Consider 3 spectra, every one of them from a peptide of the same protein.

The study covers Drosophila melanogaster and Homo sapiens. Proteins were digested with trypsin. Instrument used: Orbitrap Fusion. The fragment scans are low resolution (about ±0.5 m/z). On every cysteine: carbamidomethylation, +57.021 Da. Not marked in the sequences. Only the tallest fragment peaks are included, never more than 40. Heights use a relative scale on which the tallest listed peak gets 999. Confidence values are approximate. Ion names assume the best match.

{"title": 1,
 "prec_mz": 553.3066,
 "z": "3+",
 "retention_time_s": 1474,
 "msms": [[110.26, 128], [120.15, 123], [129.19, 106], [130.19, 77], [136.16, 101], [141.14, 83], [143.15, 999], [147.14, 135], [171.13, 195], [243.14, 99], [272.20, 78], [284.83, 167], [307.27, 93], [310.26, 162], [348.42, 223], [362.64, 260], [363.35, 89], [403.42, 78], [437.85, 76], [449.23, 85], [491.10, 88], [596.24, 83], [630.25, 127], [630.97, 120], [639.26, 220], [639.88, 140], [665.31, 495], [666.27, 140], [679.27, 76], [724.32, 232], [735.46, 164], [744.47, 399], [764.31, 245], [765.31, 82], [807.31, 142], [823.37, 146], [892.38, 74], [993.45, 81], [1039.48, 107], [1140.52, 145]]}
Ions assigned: 147.14 [y1]; 665.31 [y6]; 764.31 [y7]; 892.38 [y8]; 1039.48 [y9]; 1140.52 [y10]; 744.47 [y13++]; 171.13 [b2]; 993.45 [b9]; 129.19 [y1-H2O]; 437.85 [y8-H2O++]; 735.46 [y13-H2O++]; 143.15 [a2]; 310.26 [y2 or b6++]; 630.25 [b12-H2O++ or y11-H2O++]; 639.26 [y11++ or b12++]; 110.26 [H immonium]; 120.15 [F immonium]; 136.16 [Y immonium]; 666.27 [y6 iso1]; 765.31 [y7 iso1]
Best candidate: GLPLHTFQVLGNAYK 99%

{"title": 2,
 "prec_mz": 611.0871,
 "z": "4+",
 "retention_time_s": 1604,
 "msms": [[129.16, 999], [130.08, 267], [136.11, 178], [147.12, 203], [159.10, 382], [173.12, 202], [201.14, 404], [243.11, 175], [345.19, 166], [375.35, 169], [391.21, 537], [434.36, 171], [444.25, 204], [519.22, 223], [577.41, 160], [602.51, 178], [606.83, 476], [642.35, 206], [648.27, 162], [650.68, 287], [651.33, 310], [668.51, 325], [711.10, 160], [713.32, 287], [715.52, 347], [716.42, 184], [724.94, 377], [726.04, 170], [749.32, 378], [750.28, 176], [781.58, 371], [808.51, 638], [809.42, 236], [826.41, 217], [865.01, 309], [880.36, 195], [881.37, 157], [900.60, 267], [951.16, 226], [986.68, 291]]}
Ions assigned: 147.12 [y1]; 391.21 [y3]; 519.22 [y4]; 648.27 [y5]; 749.32 [y6]; 375.35 [y6++]; 880.36 [y7]; 651.33 [y11++]; 434.36 [y11+++]; 715.52 [y12++]; 808.51 [y13++]; 865.01 [y14++]; 900.60 [y15++]; 951.16 [y16++]; 986.68 [y17++]; 642.35 [b6]; 713.32 [b7]; 826.41 [b8]; 668.51 [b12++]; 724.94 [b13++]; 781.58 [b14++]; 606.83 [prec-H2O++++]; 159.10 [W immonium]; 750.28 [y6 iso1]
Best candidate: KIEVATALWEHGLLMTEKPFK 99%

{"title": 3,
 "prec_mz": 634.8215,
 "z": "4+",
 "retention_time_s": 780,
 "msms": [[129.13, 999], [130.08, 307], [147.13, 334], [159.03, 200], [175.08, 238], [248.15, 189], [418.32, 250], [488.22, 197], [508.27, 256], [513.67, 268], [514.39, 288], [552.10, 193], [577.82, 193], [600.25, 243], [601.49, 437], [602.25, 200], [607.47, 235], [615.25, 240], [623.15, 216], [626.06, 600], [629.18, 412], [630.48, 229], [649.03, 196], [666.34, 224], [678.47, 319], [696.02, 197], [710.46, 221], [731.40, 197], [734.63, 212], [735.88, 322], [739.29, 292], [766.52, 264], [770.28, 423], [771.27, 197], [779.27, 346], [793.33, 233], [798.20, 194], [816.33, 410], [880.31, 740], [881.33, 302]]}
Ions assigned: 147.13 [y1]; 248.15 [y2]; 418.32 [y4]; 678.47 [y6]; 793.33 [y7]; 880.31 [y8]; 577.82 [b10++]; 735.88 [b13++]; 779.27 [b14++]; 129.13 [y1-H2O or b2++]; 630.48 [prec-H2O++++]; 881.33 [y8 iso1]
Best candidate: KKPNLDKESNDSNSVSDM[+15.9949]LAVTK 99%

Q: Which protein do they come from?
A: Bifunctional lysine-specific demethylase and histidyl-hydroxylase NO66 (NO66, Q7K4H4, Drosophila melanogaster).

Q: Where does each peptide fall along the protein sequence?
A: KKPNLDKESNDSNSVSDMLAVTK (31-53), GLPLHTFQVLGNAYK (464-478), KIEVATALWEHGLLMTEKPFK (633-653).

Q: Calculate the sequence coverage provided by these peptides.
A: That is 59 of 653 residues, so 9%.